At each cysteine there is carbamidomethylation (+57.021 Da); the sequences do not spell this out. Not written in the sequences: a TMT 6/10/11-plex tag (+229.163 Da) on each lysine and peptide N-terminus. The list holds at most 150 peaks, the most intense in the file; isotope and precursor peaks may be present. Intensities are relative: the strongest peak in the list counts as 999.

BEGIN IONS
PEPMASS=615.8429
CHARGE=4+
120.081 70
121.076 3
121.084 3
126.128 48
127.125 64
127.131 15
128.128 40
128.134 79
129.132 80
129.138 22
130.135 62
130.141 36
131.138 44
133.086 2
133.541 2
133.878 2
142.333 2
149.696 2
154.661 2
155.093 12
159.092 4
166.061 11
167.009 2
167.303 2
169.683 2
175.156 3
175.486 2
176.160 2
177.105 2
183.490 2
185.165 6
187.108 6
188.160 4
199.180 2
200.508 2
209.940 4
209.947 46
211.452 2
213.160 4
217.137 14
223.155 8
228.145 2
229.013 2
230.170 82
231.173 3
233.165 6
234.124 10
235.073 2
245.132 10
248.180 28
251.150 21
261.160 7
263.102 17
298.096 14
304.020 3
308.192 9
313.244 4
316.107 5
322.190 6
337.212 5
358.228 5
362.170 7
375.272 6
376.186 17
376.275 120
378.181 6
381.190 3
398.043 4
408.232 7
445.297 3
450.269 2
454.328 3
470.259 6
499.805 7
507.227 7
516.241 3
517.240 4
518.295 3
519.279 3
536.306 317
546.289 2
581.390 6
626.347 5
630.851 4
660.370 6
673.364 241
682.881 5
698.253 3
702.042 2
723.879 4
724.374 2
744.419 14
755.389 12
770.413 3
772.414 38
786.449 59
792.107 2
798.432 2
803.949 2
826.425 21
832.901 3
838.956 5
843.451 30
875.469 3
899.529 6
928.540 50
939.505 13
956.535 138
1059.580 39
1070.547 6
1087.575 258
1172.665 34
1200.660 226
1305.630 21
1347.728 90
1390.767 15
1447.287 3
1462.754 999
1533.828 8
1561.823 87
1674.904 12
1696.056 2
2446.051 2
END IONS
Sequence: QRQ(deam)EALMLFDVLIHCK (90%)
Modified residues: deamidation on Q3 | Calculated monoisotopic mass: 2459.3435 Da | Precursor mass error: -0.4 ppm | Backbone bonds with an ion: 14 of 15 | Precursor neutral mass: 2459.342 Da
What each peak is: 120.081 = imm. F; 121.084 = imm. F+i; 126.128 = reporter ion; 127.125 = reporter ion; 127.131 = reporter ion; 128.128 = reporter ion; 128.134 = reporter ion; 129.132 = reporter ion; 129.138 = reporter ion; 130.135 = reporter ion; 130.141 = reporter ion; 131.138 = reporter ion; 185.165 = int VL-CO; 213.160 = int VL; 217.137 = int LM-CO; 223.155 = int IH-CO; 230.170 = cleaved tag; 231.173 = cleaved tag+i; 233.165 = int LF-CO; 245.132 = int LM; 251.150 = int IH; 261.160 = int LF; 263.102 = int FD; 298.096 = int HC; 322.190 = b(3)²⁺; 358.228 = b(1); 362.170 = int FDV; 376.186 = int LFD; 376.275 = y(1); 450.269 = y(5)²⁺; 470.259 = b(6)-NH3²⁺; 499.805 = y(6)²⁺; 507.227 = int MLFD; 518.295 = y(2)-H2O; 519.279 = y(2)-NH3; 536.306 = y(2); 626.347 = b(3)-NH3; 630.851 = y(8)²⁺; 673.364 = y(3); 744.419 = a(4); 755.389 = b(4)-NH3; 772.414 = b(4); 786.449 = y(4); 826.425 = b(5)-NH3; 843.451 = b(5); 899.529 = y(5); 928.540 = a(6); 939.505 = b(6)-NH3; 956.535 = b(6); 1059.580 = a(7); 1070.547 = b(7)-NH3; 1087.575 = b(7); 1172.665 = a(8); 1200.660 = b(8); 1347.728 = b(9); 1462.754 = b(10); 1533.828 = a(11); 1561.823 = b(11); 1674.904 = b(12)

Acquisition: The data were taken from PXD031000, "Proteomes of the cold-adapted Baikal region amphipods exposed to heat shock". Conditions of this sample: organism: Gammarus lacustris; material: whole body; mixed conditions: heat shock (24.6 °C, 24 h), control 6 °C before and after exposition, pooled reference. The proteins had been digested by trypsin. Spectrometer: Q Exactive. Where isotope peaks gave a fragment's charge, it was converted to its singly charged m/z.